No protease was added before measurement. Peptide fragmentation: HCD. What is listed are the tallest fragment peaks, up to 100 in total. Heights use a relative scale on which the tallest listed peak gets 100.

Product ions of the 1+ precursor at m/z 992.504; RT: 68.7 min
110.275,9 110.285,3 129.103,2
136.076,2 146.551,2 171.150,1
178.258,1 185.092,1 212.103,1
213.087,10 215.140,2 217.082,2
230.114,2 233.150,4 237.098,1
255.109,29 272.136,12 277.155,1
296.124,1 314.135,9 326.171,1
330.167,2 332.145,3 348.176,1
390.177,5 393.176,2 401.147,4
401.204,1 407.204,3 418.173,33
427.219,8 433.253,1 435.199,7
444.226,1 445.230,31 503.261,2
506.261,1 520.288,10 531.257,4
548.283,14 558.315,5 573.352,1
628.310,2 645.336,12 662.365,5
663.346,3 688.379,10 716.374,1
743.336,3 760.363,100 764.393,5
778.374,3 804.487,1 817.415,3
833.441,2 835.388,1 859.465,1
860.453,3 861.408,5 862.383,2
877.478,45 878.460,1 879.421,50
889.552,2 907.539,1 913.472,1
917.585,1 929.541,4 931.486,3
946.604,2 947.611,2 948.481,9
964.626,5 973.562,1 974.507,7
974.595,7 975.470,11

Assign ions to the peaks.
y2 +TL 233.15
y3 +D 348.18
y4 +P 445.23
y5 +L 558.32
y7 +RY 877.48
b2 +DR 272.14
b3 +Y 435.20
b4 +L 548.28
b5 +P 645.34
b6 +D 760.36
b7 +T 861.41
y2-H2O 215.14
y3-H2O 330.17
y4-H2O 427.22
y7-H2O 859.47
y7-NH3 860.45
b4-NH3 531.26
b5-NH3 628.31
b6-NH3 743.34
a3 407.20
a4 520.29
internal PD-CO 185.09
internal PD 213.09
internal DT 217.08
internal YL 277.16
internal PDT-H2O 296.12
internal PDT 314.14
internal LPD 326.17
internal RYL 433.25
immonium Y 136.08

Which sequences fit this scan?
DRYLPDTL (confidence 99%)

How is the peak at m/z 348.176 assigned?
m/z 348.176 is labelled y3, which refers to the last 3 residues (DTL), charge 1+.

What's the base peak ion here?
At m/z 760.363: b6, corresponding to the first 6 residues (DRYLPD), charge 1+.